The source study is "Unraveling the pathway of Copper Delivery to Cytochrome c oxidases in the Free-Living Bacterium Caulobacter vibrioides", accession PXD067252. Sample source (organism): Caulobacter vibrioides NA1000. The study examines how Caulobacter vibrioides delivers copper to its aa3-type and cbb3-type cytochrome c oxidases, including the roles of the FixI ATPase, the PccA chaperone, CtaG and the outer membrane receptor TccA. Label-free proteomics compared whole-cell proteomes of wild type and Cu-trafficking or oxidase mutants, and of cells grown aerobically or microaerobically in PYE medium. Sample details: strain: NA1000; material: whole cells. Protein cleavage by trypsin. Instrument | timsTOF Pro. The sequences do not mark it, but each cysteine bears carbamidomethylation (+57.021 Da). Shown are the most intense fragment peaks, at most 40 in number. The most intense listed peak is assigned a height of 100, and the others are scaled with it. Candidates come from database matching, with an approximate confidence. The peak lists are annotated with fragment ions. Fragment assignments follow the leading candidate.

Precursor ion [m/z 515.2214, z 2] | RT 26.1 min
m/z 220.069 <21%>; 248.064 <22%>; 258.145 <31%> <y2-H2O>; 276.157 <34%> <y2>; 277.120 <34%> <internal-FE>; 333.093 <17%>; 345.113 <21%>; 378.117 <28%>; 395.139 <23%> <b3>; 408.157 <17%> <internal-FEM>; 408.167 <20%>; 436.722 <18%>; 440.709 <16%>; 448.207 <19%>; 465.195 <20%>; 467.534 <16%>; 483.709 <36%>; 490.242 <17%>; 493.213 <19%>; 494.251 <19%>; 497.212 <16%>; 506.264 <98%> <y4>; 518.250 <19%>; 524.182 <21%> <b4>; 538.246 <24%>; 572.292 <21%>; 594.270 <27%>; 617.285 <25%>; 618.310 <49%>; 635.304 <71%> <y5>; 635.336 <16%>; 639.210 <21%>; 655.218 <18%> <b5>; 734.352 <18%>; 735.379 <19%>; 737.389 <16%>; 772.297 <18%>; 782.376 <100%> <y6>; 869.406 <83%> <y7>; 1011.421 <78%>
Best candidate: CSFEMVEK
Probability: 0.99
Alternatives: nothing close
Mods: only the fixed ones | Monoisotopic mass: 1028.4307 Da | Mass error: -2.4 ppm | Intensity explained: 44% | From protein: Sulfur carrier protein FdhD (fdhD, A0A0H3C7T3) | Position in protein: 209-216 | Measured neutral mass: 1028.428 Da | Stretches of unproven order: E7-K8